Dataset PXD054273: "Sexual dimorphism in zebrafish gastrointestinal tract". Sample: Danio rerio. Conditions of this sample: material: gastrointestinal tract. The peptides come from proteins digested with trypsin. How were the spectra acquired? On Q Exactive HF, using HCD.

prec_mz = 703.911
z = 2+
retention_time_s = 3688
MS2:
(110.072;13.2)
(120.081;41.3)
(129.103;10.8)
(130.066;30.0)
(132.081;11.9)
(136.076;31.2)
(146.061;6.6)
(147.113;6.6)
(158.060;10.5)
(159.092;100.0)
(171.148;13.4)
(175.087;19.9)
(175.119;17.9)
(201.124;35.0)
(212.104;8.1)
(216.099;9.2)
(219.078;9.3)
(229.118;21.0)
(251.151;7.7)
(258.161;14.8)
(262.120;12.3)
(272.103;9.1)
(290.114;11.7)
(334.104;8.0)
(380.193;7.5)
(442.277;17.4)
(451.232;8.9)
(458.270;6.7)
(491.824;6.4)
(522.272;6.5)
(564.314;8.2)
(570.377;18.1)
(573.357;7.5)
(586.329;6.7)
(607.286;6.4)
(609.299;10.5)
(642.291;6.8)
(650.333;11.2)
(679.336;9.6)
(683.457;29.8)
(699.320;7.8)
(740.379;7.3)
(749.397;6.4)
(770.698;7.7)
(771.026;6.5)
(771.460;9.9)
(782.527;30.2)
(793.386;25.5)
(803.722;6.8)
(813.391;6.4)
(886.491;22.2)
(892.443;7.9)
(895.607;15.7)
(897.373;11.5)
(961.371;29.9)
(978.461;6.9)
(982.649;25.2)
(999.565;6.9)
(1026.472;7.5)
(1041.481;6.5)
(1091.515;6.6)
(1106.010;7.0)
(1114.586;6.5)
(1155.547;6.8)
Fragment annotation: y1 +R at 175.12, y4 +PGL at 442.28, y5 +K at 570.38, y6 +I at 683.46, y7 +V at 782.53, y8 +L at 895.61, y9 +S at 982.65, y9²⁺ at 491.82, y10²⁺ +Y at 573.36, b3 +GGF at 262.12, b6-H2O at 607.29, imm. F at 120.08, imm. Y at 136.08
Candidates, best first:
1. GGFYSLVIKPGLR, confident
Calculated mass: 1405.8082 Da | Cleavages seen: 8 of 12 | From protein: Acid sphingomyelinase-like phosphodiesterase (smpdl3a, A0A8M2BHJ3) | Stretches of unproven order: G1-F3, P10-L12